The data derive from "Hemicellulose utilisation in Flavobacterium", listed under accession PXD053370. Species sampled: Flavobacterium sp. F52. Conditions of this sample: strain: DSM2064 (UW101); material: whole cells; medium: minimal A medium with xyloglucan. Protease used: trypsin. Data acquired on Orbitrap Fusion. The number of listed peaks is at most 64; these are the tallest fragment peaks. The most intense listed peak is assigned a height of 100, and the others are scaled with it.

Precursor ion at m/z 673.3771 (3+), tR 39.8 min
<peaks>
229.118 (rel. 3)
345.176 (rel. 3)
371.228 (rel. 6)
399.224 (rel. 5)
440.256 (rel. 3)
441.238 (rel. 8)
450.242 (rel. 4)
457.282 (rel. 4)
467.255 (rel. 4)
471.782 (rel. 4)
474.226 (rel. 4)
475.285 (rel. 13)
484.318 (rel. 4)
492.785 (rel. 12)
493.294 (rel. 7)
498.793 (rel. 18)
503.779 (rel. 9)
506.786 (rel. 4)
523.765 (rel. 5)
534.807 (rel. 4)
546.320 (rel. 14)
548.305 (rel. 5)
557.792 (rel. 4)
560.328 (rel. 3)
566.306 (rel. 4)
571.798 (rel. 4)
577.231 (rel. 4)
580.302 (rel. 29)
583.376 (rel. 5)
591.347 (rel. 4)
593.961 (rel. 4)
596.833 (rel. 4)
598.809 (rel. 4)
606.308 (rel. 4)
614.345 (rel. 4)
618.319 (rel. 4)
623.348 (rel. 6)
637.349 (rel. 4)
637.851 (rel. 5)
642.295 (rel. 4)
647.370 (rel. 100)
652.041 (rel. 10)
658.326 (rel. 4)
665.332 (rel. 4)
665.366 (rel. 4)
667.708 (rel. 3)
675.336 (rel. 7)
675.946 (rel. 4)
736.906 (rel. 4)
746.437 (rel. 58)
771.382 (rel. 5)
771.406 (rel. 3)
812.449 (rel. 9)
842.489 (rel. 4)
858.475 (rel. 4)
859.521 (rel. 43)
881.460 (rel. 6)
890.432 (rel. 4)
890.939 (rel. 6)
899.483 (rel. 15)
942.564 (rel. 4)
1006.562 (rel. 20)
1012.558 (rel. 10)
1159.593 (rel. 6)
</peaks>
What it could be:
1) IKELVDNSLM[+15.9949]LVTALNTK, probability 0.99
Modifications: oxidation on M10; Neutral mass: 2017.109 Da
Labelled peaks: y4 (475.29) | y5 (546.32) | y6 (647.37) | y7 (746.44) | y8 (859.52) | y9 (1006.56) | y9++ (503.78) | y10++ (560.33) | b3 (371.23) | b4 (484.32) | b5 (583.38) | b7 (812.45) | b8 (899.48) | b8++ (450.24) | b9 (1012.56) | b9++ (506.79) | b10 (1159.59) | b10++ (580.30) | b13++ (736.91) | y3-NH3 (345.18) | y4-H2O (457.28) | y8-NH3 (842.49) | y9-CH4SO (942.56) | y9-CH4SO++ (471.78) | b8-H2O (881.46) | b8-H2O++ (441.24) | b10-NH3++ (571.80) | precursor-CH4SO+++ (652.04) | precursor-NH3+++ (667.71)